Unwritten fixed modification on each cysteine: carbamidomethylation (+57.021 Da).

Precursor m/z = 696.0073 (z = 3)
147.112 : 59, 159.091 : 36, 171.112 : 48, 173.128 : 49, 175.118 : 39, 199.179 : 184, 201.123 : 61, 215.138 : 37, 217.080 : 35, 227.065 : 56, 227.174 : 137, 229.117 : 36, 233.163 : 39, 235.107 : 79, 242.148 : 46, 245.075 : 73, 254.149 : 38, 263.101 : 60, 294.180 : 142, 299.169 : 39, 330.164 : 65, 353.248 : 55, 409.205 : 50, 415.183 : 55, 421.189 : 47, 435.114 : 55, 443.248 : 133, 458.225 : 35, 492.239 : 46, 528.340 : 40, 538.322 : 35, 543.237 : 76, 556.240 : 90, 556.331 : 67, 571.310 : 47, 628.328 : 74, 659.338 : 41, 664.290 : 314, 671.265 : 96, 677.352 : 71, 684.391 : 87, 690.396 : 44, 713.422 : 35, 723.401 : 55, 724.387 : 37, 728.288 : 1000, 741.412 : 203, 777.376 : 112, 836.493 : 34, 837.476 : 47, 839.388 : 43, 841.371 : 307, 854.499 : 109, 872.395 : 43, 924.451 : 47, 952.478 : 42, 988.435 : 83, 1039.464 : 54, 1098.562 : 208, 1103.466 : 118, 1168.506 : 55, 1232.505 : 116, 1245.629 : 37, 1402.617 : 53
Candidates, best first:
1) ILTDIQGIEDFLGDM(+15.99)DFK (75%)
2) ILTDIQGLEDFLGDM(+15.99)DFK (20%)
Leucine and isoleucine cannot be told apart here.
Peak annotations for the leading candidate:
147.112 : 59 y1, 159.091 : 36 unknown, 171.112 : 48 internal GI, 173.128 : 49 unknown, 175.118 : 39 unknown, 199.179 : 184 a2, 201.123 : 61 internal DI-CO, 215.138 : 37 internal LT, 217.080 : 35 internal TD, 227.065 : 56 internal ED-H2O, 227.174 : 137 b2, 229.117 : 36 internal DI, 233.163 : 39 unknown, 235.107 : 79 internal DF-CO, 242.148 : 46 internal IQ, 245.075 : 73 internal ED, 254.149 : 38 unknown, 263.101 : 60 internal DF, 294.180 : 142 y2, 299.169 : 39 internal IQG, 330.164 : 65 internal LTD, 353.248 : 55 unknown, 409.205 : 50 y3, 415.183 : 55 internal GIED, 421.189 : 47 y7^2, 435.114 : 55 internal GDM(+15.99)D, 443.248 : 133 b4, 458.225 : 35 internal TDIQ, 492.239 : 46 y4-CH4SO, 528.340 : 40 a5, 538.322 : 35 b5-H2O, 543.237 : 76 unknown, 556.240 : 90 y4, 556.331 : 67 b5, 571.310 : 47 unknown, 628.328 : 74 unknown, 659.338 : 41 unknown, 664.290 : 314 y11-H2O^2, 671.265 : 96 y5, 677.352 : 71 unknown, 684.391 : 87 b6, 690.396 : 44 unknown, 713.422 : 35 unknown, 723.401 : 55 b7-H2O, 724.387 : 37 b7-NH3, 728.288 : 1000 y6, 741.412 : 203 b7, 777.376 : 112 y7-CH4SO, 836.493 : 34 unknown, 837.476 : 47 unknown, 839.388 : 43 unknown, 841.371 : 307 y7, 854.499 : 109 b8, 872.395 : 43 unknown, 924.451 : 47 unknown, 952.478 : 42 unknown, 988.435 : 83 y8, 1039.464 : 54 y9-CH4SO, 1098.562 : 208 b10, 1103.466 : 118 y9, 1168.506 : 55 y10-CH4SO, 1232.505 : 116 y10, 1245.629 : 37 b11, 1402.617 : 53 y12

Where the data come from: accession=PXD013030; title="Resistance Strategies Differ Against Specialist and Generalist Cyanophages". The sample: organism: Synechococcus; treatment: cyanophage infection. The protease here was trypsin. Instrument used: Q Exactive. Fragmentation used: HCD.